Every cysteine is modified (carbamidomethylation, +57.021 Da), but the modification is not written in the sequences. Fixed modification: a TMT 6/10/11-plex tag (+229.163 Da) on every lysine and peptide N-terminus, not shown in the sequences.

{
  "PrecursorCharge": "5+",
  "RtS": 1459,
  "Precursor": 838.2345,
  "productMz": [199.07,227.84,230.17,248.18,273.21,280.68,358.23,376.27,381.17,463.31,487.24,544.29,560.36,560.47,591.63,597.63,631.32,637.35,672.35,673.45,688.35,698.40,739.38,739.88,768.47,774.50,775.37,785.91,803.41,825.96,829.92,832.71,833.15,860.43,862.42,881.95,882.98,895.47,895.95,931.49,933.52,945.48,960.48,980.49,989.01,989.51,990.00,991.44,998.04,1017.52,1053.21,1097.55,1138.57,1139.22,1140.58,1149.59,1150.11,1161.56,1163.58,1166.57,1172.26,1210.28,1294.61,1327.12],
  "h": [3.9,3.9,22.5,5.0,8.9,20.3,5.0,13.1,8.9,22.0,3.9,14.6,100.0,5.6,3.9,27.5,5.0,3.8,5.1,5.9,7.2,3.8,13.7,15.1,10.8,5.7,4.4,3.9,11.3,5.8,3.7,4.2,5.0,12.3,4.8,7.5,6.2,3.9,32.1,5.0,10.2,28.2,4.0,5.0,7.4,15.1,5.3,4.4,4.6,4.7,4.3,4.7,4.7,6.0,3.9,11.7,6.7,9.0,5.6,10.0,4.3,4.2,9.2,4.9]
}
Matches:
1. QADSGSSEEKQNAVSSEETNDFKQETLPSK: 99%
Modifications: only the fixed ones
Chemical formula: C165[13C]16H292N42[15N]4O66
Precursor mass error: +0.9 ppm
Cleavages seen: 22 of 29
Taxon: Homo sapiens
Neutral mass: 4186.136 Da
Order not shown by the fragments: A2-D3, E9-K10, S16-E17, T19-N20, F22-E25
Annotation: 376.27 = y1; 463.31 = y2; 560.36 = y3; 280.68 = y3²⁺; 673.45 = y4; 774.50 = y5; 768.47 = y9²⁺; 825.96 = y10²⁺; 933.52 = y12²⁺; 998.04 = y13²⁺; 1149.59 = y16²⁺; 358.23 = b1; 544.29 = b3; 631.32 = b4; 688.35 = b5; 775.37 = b6; 862.42 = b7; 991.44 = b8; 739.38 = b10²⁺; 803.41 = b11²⁺; 860.43 = b12²⁺; 895.95 = b13²⁺; 945.48 = b14²⁺; 989.01 = b15²⁺; 1161.56 = b18²⁺; 1138.57 = b25³⁺; 1172.26 = b26³⁺; 989.51 = y13-NH3²⁺; 1097.55 = y15-NH3²⁺; 1140.58 = y16-H2O²⁺; 980.49 = b15-NH3²⁺; 230.17 = whole tag; 739.88 = b10²⁺ M+1

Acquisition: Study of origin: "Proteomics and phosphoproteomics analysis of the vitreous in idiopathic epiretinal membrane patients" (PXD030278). The sample was obtained from Homo sapiens. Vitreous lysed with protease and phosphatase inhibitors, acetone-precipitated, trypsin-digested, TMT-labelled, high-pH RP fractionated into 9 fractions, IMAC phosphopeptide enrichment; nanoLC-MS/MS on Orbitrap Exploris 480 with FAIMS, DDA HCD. Digestion: trypsin. Fragmentation: HCD; instrument: Orbitrap Exploris 480.